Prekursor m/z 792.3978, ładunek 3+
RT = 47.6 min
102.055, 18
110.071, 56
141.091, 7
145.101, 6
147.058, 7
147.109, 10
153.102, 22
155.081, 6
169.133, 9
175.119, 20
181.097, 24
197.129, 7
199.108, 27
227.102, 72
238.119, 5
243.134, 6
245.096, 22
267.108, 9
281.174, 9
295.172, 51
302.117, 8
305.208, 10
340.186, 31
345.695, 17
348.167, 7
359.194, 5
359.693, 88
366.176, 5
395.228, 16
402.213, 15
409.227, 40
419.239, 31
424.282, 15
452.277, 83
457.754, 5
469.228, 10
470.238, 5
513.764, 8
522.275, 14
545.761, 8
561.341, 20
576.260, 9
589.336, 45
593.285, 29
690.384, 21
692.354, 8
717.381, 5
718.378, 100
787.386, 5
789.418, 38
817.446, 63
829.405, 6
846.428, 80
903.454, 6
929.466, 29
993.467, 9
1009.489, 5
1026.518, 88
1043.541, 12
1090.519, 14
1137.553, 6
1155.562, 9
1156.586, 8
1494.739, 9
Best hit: (itraq8)-FHEVPELEPM(ox)GPVC(pam)PFR
Conf.: 75%
Lower-ranked matches: (itraq8)-FHEVPELEP(ox)MGPVC(pam)PFR [10%]
The fragments leave the site open.
Neutral mass: 2374.172 Da
Marked peaks for the leading candidate:
| m/z | ion |
|---|---|
| 102.055 | immonium E |
| 110.071 | immonium H |
| 155.081 | internal GP |
| 169.133 | internal VP-CO |
| 175.119 | y1 |
| 197.129 | internal VP |
| 199.108 | internal PE-CO |
| 227.102 | internal PE |
| 243.134 | internal EL |
| 245.096 | internal PM(ox) |
| 267.108 | internal HE |
| 295.172 | b2^2 |
| 302.117 | internal PM(ox)G |
| 340.186 | internal PEL |
| 348.167 | internal HEV-H2O |
| 359.693 | b3^2 |
| 366.176 | internal HEV |
| 402.213 | y3-NH3 |
| 409.227 | b4^2 |
| 419.239 | y3 |
| 424.282 | a1 |
| 452.277 | b1 |
| 457.754 | b5^2 |
| 469.228 | internal PELE |
| 513.764 | y9-CH4SO^2 |
| 522.275 | b6^2 |
| 545.761 | y9^2 |
| 561.341 | a2 |
| 576.260 | y4-NH3 |
| 589.336 | b2 |
| 593.285 | y4 |
| 690.384 | a3 |
| 692.354 | y5 |
| 718.378 | b3 |
| 817.446 | b4 |
| 829.405 | y14^2 |
| 846.428 | y7 |
| 929.466 | y8-CH4SO |
| 993.467 | y8 |
| 1026.518 | y9-CH4SO |
| 1043.541 | b6 |
| 1090.519 | y9 |
| 1155.562 | y10-CH4SO |
| 1494.739 | y13-CH4SO |

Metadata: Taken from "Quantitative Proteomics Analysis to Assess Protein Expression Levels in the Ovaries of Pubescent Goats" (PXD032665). Derived from Capra hircus. Recorded for this sample: strain: Anhui white goat; material: ovary; itraq mix: prepubertal and pubertal ovaries. Digest: trypsin. Spectrometer: Q Exactive HF.